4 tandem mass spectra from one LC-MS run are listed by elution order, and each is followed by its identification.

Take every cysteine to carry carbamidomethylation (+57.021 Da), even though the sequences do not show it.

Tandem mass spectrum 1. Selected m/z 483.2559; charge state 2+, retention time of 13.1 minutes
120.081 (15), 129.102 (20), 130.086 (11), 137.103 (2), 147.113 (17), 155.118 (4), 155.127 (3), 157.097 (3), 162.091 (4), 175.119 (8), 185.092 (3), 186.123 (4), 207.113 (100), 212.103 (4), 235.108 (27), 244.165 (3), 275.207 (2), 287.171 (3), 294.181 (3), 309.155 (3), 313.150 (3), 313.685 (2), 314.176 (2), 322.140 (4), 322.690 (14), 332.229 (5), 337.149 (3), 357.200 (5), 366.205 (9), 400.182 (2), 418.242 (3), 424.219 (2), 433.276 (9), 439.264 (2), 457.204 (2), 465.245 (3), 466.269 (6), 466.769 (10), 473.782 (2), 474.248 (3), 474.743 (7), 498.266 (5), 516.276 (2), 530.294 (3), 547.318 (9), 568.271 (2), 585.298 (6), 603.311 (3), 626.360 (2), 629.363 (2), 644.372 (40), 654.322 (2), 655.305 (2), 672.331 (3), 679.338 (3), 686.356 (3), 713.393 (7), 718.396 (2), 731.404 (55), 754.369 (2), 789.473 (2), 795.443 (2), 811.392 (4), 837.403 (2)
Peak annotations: {"imm(F)": 120.081, "y1-H2O": 129.102, "y1-NH3": 130.086, "y1": 147.113, "internal-SP-CO": 157.097, "internal-SP": 185.092, "internal-GK": 186.123, "a2": 207.113, "internal-PN": 212.103, "b2": 235.108, "y2": 275.207, "internal-TGK": 287.171, "internal-PNT": 313.150, "y6-H2O²⁺": 313.685, "y6-NH3²⁺": 314.176, "b3": 322.140, "y6²⁺": 322.690, "y3": 332.229, "y7-H2O²⁺": 357.200, "y7²⁺": 366.205, "internal-SPNT": 400.182, "y4": 433.276, "prec-H2O²⁺": 474.248, "prec-NH3²⁺": 474.743, "internal-PNTGK": 498.266, "y5-NH3": 530.294, "y5": 547.318, "y6-H2O": 626.360, "y6": 644.372, "y7-H2O": 713.393, "y7": 731.404}
Top hit: SFSPNTGKK
Probability correct: 0.99
Competing matches: none close
Calculated monoisotopic mass: 964.4978 Da
Matched intensity: 79%
Measured neutral mass: 964.497 Da
Residues whose order the peaks leave open: S1-F2

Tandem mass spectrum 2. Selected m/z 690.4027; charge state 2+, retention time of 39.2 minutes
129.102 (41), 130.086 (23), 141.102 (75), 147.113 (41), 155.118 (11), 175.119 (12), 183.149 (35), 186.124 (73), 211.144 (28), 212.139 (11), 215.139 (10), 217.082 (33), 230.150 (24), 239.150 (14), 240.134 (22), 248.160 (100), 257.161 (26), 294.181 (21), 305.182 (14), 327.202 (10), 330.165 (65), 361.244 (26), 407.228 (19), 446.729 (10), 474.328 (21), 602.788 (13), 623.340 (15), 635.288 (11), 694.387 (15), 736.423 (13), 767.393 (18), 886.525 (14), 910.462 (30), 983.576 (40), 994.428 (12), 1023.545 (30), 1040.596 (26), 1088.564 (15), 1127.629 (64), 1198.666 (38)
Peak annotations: {"y1-H2O": 129.102, "y1-NH3": 130.086, "y1": 147.113, "y2-H2O": 230.150, "y2": 248.160, "y3": 361.244, "y4": 474.328}
Top hit: (ac)-LPSGPRGAQLLTK
Probability correct: 0.90
Competing matches: none close
Calculated monoisotopic mass: 1378.7932 Da
Matched intensity: 25%
Measured neutral mass: 1378.791 Da
Residues whose order the peaks leave open: L1-Q9

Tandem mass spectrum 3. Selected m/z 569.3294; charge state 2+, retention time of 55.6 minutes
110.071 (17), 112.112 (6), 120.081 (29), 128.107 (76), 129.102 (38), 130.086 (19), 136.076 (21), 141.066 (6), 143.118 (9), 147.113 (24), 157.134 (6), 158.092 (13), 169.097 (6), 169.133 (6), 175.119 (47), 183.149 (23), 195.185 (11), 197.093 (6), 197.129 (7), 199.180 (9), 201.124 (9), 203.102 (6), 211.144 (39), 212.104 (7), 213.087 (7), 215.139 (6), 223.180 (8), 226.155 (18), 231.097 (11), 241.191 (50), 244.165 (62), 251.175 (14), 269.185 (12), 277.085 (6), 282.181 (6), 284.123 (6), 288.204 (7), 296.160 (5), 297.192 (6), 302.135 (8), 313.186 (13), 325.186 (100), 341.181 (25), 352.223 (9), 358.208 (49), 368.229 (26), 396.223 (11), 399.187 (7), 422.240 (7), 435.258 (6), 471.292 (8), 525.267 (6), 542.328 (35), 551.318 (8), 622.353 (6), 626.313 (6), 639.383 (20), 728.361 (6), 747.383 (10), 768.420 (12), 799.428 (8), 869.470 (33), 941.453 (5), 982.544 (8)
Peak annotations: {"a1": 128.107, "y1-H2O": 129.102, "y1-NH3": 130.086, "y1": 147.113, "y2-H2O": 226.155, "a2": 241.191, "y2": 244.165, "b2-H2O": 251.175, "b2": 269.185, "internal-APL": 282.181, "internal-TEA-H2O": 284.123, "internal-TEA": 302.135, "internal-PLN": 325.186, "y3-NH3": 341.181, "b3-H2O": 352.223, "y3": 358.208, "internal-APLN": 396.223, "internal-TEAP": 399.187, "internal-PLNP": 422.240, "y4": 471.292, "y5-NH3": 551.318, "y6-NH3": 622.353, "y6": 639.383, "y7": 768.420, "y8": 869.470}
Top hit: (ac)-LLTEAPLNPK
Probability correct: 0.99
Competing matches: none close
Calculated monoisotopic mass: 1136.6441 Da
Matched intensity: 57%
Measured neutral mass: 1136.644 Da
Residues whose order the peaks leave open: L1-L2, A5-P6

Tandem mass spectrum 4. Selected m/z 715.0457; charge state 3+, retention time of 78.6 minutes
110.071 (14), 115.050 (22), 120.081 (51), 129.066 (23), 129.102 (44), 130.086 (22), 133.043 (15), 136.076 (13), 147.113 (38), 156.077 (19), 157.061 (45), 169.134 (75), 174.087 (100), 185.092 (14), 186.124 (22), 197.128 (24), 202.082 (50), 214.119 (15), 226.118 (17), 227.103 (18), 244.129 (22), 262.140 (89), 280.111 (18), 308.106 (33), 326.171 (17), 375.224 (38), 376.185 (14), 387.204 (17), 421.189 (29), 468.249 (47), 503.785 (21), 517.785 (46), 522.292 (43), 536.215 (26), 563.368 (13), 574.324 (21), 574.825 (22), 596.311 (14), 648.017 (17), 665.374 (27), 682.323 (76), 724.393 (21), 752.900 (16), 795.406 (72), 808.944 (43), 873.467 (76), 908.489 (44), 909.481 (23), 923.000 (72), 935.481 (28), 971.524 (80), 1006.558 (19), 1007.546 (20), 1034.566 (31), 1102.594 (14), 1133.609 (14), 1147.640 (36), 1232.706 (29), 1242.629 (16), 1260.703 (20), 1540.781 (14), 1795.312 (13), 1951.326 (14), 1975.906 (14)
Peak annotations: {"imm(F)": 120.081, "y1-H2O": 129.102, "y1-NH3": 130.086, "imm(C(cam))": 133.043, "y1": 147.113, "internal-PV-CO": 169.134, "a2": 174.087, "internal-SP": 185.092, "internal-NV-CO": 186.124, "internal-PV": 197.128, "b2": 202.082, "internal-NV": 214.119, "internal-EP": 227.103, "y2-H2O": 244.129, "y2": 262.140, "internal-CF-CO": 280.111, "internal-CF": 308.106, "internal-PVE": 326.171, "y3": 375.224, "internal-FID": 376.185, "internal-LIC": 387.204, "internal-ICF": 421.189, "y4": 522.292, "internal-CFID": 536.215, "y16³⁺": 648.017, "y5": 682.323, "y6": 795.406, "y13²⁺": 808.944, "y14²⁺": 873.467, "y7": 908.489, "y15²⁺": 923.000, "y16²⁺": 971.524}
Top hit: NSPVELREPNVLICFIDK
Probability correct: 0.99
Competing matches: none close
Calculated monoisotopic mass: 2142.1143 Da
Matched intensity: 65%
Measured neutral mass: 2142.115 Da
Residues whose order the peaks leave open: N1-S2, L6-V11

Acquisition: The sample comes from Homo sapiens. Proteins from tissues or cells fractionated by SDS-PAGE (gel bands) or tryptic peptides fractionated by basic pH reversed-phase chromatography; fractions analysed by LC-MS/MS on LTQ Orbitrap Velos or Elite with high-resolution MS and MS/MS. Fragmentation method: HCD.